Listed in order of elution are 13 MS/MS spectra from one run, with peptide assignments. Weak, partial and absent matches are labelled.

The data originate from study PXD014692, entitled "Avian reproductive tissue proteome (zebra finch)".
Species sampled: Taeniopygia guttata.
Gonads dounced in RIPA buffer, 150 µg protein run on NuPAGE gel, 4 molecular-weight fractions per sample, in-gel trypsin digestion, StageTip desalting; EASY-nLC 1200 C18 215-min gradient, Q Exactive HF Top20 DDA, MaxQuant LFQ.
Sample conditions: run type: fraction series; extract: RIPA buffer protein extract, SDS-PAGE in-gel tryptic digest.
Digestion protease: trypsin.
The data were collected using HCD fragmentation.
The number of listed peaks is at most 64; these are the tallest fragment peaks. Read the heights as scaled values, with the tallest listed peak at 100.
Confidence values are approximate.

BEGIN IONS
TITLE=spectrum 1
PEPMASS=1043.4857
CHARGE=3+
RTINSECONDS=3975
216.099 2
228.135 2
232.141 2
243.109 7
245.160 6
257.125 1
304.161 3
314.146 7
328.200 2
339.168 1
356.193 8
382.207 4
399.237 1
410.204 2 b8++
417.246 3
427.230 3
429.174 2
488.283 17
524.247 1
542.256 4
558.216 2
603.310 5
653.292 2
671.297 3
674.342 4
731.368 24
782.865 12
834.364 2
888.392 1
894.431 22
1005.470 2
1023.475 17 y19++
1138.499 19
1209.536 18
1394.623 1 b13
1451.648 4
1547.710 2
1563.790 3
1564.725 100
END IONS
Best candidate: GSVKDFQGFDANQDAEALYNAM(ox)KGFGSDK picked at isotope +2
Chance of being right: 55%
Not ruled out: none found

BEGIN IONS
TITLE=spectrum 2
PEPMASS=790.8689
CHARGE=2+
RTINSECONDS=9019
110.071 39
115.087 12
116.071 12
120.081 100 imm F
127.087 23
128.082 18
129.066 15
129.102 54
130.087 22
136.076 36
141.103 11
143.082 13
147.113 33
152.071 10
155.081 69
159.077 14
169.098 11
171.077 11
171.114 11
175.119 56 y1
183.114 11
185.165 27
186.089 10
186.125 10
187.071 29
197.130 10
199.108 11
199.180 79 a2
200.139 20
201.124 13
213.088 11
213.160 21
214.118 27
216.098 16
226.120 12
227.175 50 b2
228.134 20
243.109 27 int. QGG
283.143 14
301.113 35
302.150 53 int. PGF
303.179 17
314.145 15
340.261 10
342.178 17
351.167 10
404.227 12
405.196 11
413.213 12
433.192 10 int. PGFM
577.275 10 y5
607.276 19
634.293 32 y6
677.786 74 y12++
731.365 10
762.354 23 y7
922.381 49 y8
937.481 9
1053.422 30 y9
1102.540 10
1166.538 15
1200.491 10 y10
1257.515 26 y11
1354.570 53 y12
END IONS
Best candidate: IIPGFMC(cam)QGGD(-h2o)FTR
Chance of being right: 55%
Not ruled out: IIPGFMC(cam)QGGDFT(-h2o)R, probability 30%
The site of the modification is ambiguous.

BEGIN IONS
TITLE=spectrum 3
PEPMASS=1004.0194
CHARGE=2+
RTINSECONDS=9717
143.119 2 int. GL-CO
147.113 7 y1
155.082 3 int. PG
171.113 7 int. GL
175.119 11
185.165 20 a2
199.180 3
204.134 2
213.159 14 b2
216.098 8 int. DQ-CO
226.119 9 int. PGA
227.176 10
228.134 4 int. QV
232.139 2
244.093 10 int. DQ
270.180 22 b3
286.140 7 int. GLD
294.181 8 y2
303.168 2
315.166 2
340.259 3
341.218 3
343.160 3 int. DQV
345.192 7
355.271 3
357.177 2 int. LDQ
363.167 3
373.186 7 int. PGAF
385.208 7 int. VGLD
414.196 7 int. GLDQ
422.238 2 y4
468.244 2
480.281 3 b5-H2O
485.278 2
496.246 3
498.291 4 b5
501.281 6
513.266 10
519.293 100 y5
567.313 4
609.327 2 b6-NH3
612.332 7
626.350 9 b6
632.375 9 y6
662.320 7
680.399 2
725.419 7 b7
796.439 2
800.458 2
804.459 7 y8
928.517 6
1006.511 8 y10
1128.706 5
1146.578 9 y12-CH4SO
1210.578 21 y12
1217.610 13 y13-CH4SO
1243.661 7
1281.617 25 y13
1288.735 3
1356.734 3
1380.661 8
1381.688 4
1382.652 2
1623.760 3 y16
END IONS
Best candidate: IVGLDQVAGM(ox)SDTALPGAFK picked at isotope +1
Chance of being right: 99%
Not ruled out: none found
Formula: C88H144N22O29S | Bond coverage: 14 of 19 | Protein match: Myosin-9 (MYH9, H0ZKL6) | Residues the ladder does not order: I1-V2, G9-M10, S11-D12, T13-A14, G17-A18

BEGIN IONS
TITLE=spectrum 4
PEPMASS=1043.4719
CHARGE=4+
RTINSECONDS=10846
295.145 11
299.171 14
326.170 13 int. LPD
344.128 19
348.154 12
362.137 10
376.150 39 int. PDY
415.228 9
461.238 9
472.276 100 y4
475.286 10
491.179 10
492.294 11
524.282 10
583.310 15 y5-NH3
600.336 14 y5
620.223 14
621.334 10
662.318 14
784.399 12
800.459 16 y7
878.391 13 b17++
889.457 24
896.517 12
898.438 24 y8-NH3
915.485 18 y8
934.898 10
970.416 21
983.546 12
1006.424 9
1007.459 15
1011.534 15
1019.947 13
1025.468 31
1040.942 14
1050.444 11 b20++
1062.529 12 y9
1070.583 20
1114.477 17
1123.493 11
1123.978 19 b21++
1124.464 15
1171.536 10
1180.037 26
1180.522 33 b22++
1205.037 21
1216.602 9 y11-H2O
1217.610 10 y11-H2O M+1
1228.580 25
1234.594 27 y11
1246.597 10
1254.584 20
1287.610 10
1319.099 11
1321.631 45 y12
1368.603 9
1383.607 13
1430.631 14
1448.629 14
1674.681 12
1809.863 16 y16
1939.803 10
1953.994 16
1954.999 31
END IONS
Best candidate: AC(cam)ADGGAN(deam)HLYHITEGSQESFLPDYISGDFDSIQPEVK picked at isotope +2
Chance of being right: 75%
Not ruled out: AC(cam)ADGGANHLYHITEGSQ(deam)ESFLPDYISGDFDSIQPEVK picked at isotope +2, probability 10%
Protein match: Thiamine pyrophosphokinase (TPK1, A0A674HMC1)

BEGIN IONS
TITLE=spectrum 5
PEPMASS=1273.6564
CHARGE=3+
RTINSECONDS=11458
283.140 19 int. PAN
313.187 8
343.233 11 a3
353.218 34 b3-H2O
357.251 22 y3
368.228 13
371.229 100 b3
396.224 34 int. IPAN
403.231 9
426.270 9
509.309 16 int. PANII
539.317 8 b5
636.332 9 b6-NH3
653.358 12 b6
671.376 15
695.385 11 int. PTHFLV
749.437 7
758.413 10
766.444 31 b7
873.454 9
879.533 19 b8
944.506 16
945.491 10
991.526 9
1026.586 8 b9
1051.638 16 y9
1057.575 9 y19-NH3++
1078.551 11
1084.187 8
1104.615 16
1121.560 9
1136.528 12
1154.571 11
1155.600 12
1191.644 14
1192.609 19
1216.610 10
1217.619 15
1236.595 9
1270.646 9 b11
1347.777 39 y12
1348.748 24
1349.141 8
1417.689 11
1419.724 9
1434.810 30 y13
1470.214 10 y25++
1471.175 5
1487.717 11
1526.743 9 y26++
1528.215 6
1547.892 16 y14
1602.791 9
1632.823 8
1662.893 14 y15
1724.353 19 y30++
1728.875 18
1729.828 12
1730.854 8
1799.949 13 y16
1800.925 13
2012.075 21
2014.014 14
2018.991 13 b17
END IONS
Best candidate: KEIPANIIFEDEQC(cam)LAFHDISPQAPTHFLVIPK picked at isotope +1
Chance of being right: 70%
Not ruled out: KEIPANIIFEDEQ(deam)C(cam)LAFHDISPQAPTHFLVIPK, probability 20%
The extra dalton could be deamidation or an isotope peak.

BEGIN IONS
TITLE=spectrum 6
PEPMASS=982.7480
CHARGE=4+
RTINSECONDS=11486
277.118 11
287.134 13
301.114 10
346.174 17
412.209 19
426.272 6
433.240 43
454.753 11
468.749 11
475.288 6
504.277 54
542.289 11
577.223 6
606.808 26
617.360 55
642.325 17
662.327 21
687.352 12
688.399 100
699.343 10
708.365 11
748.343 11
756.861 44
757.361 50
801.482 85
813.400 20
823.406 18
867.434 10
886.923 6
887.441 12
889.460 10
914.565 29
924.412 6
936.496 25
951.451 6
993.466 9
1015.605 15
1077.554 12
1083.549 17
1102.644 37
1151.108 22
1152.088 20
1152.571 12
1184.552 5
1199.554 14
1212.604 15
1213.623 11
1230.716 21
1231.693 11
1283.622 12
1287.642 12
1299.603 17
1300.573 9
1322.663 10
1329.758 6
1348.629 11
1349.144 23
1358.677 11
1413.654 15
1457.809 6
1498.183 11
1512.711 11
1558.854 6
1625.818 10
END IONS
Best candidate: not identified

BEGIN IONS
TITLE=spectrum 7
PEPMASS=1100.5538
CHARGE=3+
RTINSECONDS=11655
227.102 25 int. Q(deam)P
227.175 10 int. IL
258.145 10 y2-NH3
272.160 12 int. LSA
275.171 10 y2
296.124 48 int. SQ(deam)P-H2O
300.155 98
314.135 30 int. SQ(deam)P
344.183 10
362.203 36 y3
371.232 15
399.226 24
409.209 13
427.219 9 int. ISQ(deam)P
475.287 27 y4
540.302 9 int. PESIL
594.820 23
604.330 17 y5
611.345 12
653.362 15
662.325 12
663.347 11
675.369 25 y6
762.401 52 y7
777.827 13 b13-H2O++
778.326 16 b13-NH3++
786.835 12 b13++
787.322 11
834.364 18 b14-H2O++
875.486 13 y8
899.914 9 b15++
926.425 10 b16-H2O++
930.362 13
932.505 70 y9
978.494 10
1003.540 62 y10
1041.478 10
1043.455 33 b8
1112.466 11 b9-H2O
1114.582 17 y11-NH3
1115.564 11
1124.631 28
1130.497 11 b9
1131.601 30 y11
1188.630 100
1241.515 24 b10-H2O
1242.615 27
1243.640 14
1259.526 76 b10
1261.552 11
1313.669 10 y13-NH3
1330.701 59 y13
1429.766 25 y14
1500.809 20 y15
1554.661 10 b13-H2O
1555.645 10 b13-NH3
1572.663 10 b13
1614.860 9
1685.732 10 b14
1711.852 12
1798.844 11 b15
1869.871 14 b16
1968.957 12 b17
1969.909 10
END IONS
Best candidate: FWSQHEDISQ(deam)PESILAVAQQAGLSAELSQK picked at isotope +1
Chance of being right: 90%
Not ruled out: none found
Formula: C145H224N38O50 | Bond coverage: 18 of 29 | Protein match: Glutathione S-transferase kappa 1 (GSTK1, H0ZSK4) | Residues the ladder does not order: F1-I8, P11-S13, A18-Q19, Q29-K30

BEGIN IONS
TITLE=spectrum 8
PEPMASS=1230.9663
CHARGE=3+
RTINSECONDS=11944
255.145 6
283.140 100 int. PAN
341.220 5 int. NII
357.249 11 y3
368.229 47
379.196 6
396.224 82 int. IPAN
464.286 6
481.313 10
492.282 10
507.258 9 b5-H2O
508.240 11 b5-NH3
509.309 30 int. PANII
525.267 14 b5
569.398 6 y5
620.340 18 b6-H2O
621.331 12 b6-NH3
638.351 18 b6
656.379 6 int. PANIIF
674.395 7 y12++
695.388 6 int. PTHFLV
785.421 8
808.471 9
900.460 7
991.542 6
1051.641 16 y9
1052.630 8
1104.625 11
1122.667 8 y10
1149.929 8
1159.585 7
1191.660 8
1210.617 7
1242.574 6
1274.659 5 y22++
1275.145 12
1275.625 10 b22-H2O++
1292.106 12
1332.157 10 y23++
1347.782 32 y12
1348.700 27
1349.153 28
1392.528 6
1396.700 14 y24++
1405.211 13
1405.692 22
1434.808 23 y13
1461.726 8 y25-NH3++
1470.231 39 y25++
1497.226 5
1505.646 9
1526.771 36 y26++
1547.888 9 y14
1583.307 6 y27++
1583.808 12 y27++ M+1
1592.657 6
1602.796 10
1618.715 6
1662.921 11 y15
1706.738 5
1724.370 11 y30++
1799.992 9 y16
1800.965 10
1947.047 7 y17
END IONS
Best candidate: EIPANIIFEDEQC(cam)LAFHDISPQAPTHFLVIPK picked at isotope +1
Chance of being right: 99%
Not ruled out: none found
Formula: C170H257N41O49S | Bond coverage: 17 of 31 | Residues the ladder does not order: E1-I2, P3-N5, E11-A15, P21-Q22, P24-F27, L28-V29, I30-K32

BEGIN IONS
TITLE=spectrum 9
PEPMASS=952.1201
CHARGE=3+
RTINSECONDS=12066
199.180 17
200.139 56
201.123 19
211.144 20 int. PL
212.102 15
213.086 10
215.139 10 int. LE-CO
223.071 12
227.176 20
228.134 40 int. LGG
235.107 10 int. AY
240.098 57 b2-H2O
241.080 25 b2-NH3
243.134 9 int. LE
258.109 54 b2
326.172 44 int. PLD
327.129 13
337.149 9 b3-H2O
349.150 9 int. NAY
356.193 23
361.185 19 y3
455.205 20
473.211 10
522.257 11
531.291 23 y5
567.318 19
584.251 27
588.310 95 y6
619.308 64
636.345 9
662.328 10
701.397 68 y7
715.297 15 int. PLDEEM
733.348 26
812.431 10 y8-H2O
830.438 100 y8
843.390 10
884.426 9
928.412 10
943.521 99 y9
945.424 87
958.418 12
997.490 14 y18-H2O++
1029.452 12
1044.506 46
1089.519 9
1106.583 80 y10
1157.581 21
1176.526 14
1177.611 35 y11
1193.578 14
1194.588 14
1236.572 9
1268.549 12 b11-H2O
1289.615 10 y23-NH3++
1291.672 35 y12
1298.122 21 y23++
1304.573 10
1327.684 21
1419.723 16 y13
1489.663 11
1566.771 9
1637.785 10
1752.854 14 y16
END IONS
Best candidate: EQPLDEEMKDAFQNAYLELGGLGER picked at isotope +2
Chance of being right: 99%
Not ruled out: none found
Formula: C123H190N32O44S | Bond coverage: 12 of 24 | Protein match: Sodium/potassium-transporting ATPase subunit alpha-1 (MAB21L3, A0A674GMX8) | Residues the ladder does not order: E1-Q2, P3-K9, D10-F12, G21-L22, G23-R25

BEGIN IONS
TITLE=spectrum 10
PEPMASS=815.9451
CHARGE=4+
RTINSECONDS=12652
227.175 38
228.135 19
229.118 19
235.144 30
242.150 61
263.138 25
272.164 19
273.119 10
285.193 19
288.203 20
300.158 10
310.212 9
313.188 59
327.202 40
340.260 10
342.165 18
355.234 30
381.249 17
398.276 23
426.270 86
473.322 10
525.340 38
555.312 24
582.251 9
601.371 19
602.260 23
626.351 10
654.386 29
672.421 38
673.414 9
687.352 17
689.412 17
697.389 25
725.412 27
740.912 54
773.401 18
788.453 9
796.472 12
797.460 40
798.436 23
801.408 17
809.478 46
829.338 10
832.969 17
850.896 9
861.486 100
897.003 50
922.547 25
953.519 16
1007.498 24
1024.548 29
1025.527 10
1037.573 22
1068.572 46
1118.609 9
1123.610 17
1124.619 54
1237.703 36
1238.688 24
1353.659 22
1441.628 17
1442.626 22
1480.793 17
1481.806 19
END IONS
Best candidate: none found

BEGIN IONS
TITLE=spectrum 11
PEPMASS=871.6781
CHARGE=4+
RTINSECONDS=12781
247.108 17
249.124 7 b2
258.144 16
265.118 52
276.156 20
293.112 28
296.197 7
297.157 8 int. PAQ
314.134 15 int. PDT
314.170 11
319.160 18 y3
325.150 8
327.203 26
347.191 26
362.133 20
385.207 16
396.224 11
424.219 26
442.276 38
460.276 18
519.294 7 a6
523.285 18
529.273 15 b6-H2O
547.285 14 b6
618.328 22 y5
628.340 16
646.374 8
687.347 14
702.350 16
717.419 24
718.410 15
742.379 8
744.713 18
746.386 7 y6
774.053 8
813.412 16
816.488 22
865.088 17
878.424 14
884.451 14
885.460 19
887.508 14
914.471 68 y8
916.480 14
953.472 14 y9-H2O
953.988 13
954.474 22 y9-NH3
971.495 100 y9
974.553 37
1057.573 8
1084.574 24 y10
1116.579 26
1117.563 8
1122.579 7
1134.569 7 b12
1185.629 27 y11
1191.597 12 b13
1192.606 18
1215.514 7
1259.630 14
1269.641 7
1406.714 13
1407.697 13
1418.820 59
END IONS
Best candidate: FTGAGILAM(ox)ANAGPDTN(deam)GSQFFLTLGPAQWLDGK
Chance of being right: 75%
Not ruled out: FTGAGILAM(ox)ANAGPDTNGSQFFLTLGPAQWLDGK picked at isotope +1, probability 5%
The extra dalton could be deamidation or an isotope peak.
Protein match: Peptidyl-prolyl cis-trans isomerase (PPIL1, B5FXA7)

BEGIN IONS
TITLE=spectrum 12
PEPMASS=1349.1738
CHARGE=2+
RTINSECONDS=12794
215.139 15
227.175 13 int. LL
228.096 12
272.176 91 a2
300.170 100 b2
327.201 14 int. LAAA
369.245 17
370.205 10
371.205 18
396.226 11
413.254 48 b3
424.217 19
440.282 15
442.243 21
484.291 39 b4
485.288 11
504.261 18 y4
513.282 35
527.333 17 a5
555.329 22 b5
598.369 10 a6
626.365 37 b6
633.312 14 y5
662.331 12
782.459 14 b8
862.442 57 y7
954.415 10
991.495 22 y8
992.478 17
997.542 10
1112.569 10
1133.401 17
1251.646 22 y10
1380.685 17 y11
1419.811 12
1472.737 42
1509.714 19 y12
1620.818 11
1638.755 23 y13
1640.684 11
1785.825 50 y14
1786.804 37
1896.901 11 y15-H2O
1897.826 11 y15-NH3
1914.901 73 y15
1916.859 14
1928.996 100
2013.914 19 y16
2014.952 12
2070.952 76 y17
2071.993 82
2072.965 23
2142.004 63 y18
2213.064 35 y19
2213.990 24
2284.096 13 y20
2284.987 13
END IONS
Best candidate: WLLAAAGVEFEEEFIETKEDLEK picked at isotope +1
Chance of being right: 99%
Not ruled out: none found
Formula: C124H186N26O41 | Bond coverage: 16 of 22 | Residues the ladder does not order: W1-L2, F14-I15, T17-K18, D20-K23

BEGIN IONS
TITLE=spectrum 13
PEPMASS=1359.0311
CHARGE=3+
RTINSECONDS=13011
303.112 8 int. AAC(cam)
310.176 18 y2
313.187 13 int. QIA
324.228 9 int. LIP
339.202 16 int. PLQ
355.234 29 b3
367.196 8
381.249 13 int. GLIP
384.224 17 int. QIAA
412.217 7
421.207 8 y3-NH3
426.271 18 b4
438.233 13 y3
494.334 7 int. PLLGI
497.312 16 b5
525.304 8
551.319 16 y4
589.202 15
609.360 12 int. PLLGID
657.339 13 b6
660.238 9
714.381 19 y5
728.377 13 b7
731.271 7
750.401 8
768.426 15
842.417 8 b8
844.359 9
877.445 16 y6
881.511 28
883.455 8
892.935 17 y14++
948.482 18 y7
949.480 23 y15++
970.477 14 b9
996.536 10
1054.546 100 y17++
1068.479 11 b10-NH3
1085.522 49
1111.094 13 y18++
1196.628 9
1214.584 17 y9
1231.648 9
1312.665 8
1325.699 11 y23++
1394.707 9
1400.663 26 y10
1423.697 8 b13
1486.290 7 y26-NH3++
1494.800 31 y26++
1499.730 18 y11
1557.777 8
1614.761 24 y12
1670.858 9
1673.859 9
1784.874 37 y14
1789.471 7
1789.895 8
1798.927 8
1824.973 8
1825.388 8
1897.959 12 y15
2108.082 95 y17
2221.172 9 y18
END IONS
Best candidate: LQIAAC(cam)ANQDPLQGTTGLIPLLGIDVWEHAYYLQYK picked at isotope +2
Chance of being right: 95%
Not ruled out: none found
Formula: C187H286N46O54S | Bond coverage: 23 of 35 | Residues the ladder does not order: L1-I3, P11-Q13, G14-L18, P20-L21, G23-I24, E28-H29, Y35-K36